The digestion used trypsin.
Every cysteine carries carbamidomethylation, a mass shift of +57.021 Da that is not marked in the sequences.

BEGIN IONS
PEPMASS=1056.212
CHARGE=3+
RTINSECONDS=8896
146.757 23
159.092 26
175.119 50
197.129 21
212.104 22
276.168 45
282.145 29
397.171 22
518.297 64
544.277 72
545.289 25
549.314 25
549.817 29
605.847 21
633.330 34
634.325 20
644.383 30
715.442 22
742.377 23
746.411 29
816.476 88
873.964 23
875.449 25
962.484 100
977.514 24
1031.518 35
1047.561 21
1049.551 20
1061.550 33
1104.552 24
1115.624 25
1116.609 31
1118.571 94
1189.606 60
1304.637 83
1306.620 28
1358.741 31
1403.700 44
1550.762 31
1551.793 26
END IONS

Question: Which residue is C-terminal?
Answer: R, that is, arginine.

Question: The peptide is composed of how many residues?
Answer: Number of residues: 28.

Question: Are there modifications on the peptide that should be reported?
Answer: No, there is none to report.

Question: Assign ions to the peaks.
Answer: 175.119 = y1 +R, 276.168 = y2 +T, 518.297 = y4 +IE, 746.411 = y6 +ID, 875.449 = y7 +E, 962.484 = y8 +S, 1061.550 = y9 +V, 1118.571 = y10 +G, 1189.606 = y11 +A, 1304.637 = y12 +D, 1403.700 = y13 +V, 1550.762 = y14 +F, 644.383 = b5, 816.476 = b7 +AT, 1115.624 = b10 +PTT, 549.314 = b10-H2O²⁺, 605.847 = b11-H2O²⁺, 549.817 = b10-H2O²⁺ isotope

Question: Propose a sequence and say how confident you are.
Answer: RQLFVATPTTIECVFVDAGVSEIDIETR
Estimated confidence: very high
Lower-ranked matches: -

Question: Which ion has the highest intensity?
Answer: Assignment for m/z 962.484: y8, i.e. the last 8 residues (SEIDIETR), charge 1+.

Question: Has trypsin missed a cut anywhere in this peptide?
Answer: 1 missed: after R1.

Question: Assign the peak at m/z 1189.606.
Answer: m/z 1189.606 is assigned as y11, that is, the last 11 residues (AGVSEIDIETR), charge 1+.